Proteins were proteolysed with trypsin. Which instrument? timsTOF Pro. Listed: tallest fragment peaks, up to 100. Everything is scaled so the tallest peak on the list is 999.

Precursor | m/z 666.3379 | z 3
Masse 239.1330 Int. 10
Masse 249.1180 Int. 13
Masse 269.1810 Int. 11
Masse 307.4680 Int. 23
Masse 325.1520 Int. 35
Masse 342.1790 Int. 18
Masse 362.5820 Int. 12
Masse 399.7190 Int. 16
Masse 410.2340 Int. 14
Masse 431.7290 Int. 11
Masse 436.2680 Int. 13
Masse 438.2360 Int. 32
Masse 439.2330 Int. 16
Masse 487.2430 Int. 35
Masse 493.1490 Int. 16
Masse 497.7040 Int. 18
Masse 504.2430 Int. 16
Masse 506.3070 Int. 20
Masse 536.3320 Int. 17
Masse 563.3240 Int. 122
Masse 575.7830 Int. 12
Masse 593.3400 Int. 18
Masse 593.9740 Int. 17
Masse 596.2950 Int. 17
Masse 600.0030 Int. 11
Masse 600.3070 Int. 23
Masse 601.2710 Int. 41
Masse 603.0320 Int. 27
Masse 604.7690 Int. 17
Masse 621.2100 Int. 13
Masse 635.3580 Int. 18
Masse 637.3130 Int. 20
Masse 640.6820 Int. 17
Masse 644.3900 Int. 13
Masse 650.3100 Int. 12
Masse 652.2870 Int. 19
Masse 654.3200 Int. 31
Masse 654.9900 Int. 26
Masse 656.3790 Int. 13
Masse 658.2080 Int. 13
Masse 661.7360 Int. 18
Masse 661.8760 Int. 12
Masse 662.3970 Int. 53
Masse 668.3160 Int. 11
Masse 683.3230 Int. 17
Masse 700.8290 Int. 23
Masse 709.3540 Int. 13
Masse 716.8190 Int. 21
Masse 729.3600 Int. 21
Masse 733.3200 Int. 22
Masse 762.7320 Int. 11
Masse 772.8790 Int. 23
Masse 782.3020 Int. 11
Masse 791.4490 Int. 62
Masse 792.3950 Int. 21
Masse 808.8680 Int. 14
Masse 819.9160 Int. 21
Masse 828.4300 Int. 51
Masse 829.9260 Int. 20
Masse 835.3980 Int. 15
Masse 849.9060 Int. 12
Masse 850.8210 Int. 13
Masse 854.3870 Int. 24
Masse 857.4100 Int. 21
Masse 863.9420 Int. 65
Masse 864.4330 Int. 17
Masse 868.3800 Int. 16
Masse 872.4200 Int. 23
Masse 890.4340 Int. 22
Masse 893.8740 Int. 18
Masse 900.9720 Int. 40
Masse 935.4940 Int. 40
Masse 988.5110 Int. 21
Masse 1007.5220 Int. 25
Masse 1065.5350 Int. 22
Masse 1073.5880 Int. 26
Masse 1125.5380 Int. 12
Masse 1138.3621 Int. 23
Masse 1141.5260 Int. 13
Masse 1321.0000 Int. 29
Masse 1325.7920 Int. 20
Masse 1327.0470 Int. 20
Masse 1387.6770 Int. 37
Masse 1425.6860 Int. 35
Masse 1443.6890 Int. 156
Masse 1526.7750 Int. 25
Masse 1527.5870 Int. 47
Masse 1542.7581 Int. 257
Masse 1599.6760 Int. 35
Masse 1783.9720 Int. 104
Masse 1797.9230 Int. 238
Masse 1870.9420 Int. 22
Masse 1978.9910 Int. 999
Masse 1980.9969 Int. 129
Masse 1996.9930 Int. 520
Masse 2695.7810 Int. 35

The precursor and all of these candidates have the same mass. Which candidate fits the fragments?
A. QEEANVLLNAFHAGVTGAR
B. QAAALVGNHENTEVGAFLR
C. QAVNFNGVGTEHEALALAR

Selected: B, QAAALVGNHENTEVGAFLR. Matches (b and y ions) = 0 for A, 12 for B and 1 for C.

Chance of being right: 99%
Labelled peaks: y4 506.3070, y5 563.3240, y6 662.3970, y7 791.4490, y13 1443.6890, y14 1542.7581, y15^2 828.4300, y16^2 863.9420, y17 1797.9230, b4 342.1790, b9^2 431.7290, b13^2 668.3160, y9-H2O 988.5110, y13-H2O 1425.6860, y15-NH3^2 819.9160, b4-NH3 325.1520, b5-NH3 438.2360, b7-H2O 593.3400, b10-H2O^2 487.2430, b16-H2O^2 772.8790